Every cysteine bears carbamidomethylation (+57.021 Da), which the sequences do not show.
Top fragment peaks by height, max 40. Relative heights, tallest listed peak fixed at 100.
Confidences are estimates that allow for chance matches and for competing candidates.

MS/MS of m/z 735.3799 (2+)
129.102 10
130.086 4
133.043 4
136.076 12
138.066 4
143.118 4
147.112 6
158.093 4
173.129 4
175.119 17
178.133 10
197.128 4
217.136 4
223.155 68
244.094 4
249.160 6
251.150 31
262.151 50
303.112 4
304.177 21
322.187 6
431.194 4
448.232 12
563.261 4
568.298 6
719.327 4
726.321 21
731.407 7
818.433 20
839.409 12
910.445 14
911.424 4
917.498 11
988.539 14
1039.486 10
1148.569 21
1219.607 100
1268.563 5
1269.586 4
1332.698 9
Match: HIACAVSGLIADSR
Match confidence: confident, 99%
Other candidates: none found
Molecular formula: C61H104N20O20S; Error: -0.3 ppm; Share of listed intensity explained: 70%; Bond coverage: 9 of 13; Precursor neutral mass: 1468.745 Da; Order not fixed by the main ion series: G8-D12
Peak assignments: C(cam) immonium (133.04), y1-NH3 (158.09), y1 (175.12), a2 (223.16), b2 (251.15), y2 (262.15), ACA internal (303.11), b3-H2O (304.18), b3 (322.19), y4-NH3 (431.19), y7 (731.41), y8 (818.43), y9 (917.50), y10 (988.54), y11 (1148.57), y12 (1219.61), y13 (1332.70)

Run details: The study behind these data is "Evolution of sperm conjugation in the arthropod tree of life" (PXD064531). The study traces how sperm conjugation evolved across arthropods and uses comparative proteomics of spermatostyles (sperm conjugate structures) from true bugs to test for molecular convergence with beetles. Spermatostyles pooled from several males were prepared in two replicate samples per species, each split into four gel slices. Sample details: organism: Cuerna striata; material: spermatostyles (pooled from several males); extract: SDS-PAGE gel slice, in-gel tryptic digest; fraction: gel slice 4. The peptides come from proteins digested with trypsin. The data come from Orbitrap Fusion Lumos.